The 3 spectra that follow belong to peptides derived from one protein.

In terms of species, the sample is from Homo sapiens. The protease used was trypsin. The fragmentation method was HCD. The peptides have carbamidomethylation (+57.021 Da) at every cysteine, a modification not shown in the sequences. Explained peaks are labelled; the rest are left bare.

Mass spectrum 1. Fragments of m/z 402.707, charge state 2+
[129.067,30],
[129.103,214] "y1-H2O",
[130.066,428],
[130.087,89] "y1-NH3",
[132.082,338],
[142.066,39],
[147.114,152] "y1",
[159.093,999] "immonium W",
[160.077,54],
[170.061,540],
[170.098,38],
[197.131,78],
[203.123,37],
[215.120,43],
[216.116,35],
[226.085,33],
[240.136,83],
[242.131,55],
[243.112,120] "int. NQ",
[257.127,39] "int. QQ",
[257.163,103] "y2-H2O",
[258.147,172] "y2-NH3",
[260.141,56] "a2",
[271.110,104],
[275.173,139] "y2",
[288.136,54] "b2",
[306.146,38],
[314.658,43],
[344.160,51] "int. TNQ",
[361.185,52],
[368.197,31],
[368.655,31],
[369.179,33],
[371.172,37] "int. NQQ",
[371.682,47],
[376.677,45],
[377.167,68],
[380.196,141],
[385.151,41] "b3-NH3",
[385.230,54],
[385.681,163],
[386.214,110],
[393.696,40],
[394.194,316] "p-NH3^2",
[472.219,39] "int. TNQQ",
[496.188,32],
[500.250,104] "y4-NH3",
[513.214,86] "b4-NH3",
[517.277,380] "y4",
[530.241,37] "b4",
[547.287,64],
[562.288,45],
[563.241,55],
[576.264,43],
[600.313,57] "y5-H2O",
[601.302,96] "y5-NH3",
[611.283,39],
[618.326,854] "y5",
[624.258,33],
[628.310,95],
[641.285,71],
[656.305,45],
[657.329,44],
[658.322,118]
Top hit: WTNQQK, probability 0.95

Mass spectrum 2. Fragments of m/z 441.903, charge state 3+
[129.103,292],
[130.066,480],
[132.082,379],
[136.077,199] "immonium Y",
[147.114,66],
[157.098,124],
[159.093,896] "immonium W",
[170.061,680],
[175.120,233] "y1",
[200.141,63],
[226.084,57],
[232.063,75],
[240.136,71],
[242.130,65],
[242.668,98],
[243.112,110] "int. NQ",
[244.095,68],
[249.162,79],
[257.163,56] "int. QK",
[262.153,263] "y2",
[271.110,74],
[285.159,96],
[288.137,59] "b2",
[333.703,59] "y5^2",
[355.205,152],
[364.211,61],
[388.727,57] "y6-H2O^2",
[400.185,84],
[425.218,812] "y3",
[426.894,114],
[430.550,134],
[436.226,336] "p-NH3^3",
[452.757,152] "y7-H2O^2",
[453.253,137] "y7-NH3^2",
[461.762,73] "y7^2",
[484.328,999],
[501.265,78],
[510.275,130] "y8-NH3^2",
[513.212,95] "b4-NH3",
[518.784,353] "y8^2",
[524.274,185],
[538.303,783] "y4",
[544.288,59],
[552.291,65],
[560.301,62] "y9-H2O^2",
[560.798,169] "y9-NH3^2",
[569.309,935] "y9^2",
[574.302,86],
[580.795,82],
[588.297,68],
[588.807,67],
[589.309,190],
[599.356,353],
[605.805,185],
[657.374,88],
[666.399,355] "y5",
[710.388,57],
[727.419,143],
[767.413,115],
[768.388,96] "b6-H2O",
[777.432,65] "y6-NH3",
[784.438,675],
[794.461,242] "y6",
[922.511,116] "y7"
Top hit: WTNQQKLYSR, probability 0.99

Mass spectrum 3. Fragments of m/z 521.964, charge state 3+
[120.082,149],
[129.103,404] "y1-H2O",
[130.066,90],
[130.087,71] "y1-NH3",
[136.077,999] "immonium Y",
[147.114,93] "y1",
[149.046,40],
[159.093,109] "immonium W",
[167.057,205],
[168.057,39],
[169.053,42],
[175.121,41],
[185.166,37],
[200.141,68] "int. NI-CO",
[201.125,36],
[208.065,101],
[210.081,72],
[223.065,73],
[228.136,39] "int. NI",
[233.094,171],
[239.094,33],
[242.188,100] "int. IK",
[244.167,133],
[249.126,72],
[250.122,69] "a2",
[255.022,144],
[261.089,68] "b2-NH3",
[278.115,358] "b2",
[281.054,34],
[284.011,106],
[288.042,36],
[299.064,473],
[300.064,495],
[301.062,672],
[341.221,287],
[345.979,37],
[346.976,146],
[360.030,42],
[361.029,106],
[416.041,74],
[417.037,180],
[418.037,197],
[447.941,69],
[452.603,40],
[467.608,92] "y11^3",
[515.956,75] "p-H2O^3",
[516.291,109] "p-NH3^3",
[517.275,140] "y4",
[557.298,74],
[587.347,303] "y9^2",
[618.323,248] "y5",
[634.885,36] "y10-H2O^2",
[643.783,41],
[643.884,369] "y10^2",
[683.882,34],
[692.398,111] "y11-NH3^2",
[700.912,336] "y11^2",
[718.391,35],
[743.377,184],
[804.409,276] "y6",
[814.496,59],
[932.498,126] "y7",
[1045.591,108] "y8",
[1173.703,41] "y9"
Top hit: YNIKLKWTNQQK, probability 0.99

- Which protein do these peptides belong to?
  Complement factor H-related protein 2 (CFHR2, P36980).

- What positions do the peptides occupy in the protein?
  YNIKLKWTNQQK (217-228), WTNQQK (223-228), WTNQQKLYSR (223-232).

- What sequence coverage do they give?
  They cover 6% of the protein, 16 of its 270 residues.